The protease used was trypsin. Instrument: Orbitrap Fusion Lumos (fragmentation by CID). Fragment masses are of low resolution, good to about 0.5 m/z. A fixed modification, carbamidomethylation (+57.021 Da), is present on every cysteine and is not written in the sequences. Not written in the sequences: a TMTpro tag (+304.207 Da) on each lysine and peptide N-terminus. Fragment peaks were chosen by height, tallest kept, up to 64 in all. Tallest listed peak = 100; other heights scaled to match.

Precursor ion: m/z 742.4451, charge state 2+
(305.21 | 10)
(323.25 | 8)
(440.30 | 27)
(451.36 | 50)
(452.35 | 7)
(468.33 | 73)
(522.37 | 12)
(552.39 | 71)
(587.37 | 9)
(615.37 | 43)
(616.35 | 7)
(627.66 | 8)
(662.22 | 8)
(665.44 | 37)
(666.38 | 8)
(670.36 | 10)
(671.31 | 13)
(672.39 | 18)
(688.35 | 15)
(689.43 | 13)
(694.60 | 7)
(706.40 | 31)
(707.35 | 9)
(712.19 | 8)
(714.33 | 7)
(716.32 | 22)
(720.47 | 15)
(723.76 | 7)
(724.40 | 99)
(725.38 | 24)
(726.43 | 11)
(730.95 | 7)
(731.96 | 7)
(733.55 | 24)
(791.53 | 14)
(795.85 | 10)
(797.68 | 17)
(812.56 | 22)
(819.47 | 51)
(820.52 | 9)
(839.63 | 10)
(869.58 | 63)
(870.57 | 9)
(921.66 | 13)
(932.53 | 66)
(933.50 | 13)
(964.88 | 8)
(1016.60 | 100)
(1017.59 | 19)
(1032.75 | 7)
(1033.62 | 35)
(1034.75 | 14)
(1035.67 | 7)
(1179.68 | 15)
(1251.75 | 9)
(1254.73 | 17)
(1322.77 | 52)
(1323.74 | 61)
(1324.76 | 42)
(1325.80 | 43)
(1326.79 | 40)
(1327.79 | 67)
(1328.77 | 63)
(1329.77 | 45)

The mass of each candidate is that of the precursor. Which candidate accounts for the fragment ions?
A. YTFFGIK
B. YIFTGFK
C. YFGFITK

The peptide is YFGFITK (C).

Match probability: 0.99
Explained peaks: 1016.60 is y(6) | 468.33 is b(1) | 552.39 is y(2) | 932.53 is b(5) | 869.58 is y(5) | 819.47 is b(4) | 451.36 is y(1) | 615.37 is b(2) | 665.44 is y(3) | 1033.62 is b(6) | 440.30 is a(1) | 733.55 is precursor-H2O²⁺ | 812.56 is y(4) | 1017.59 is y(6) M+1 | 672.39 is b(3) | 1034.75 is b(6) M+1 | 933.50 is b(5) M+1 | 820.52 is b(4) M+1 | 587.37 is a(2) | 870.57 is y(5) M+1 | 666.38 is y(3) M+1 | 616.35 is b(2) M+1 | 452.35 is y(1) M+1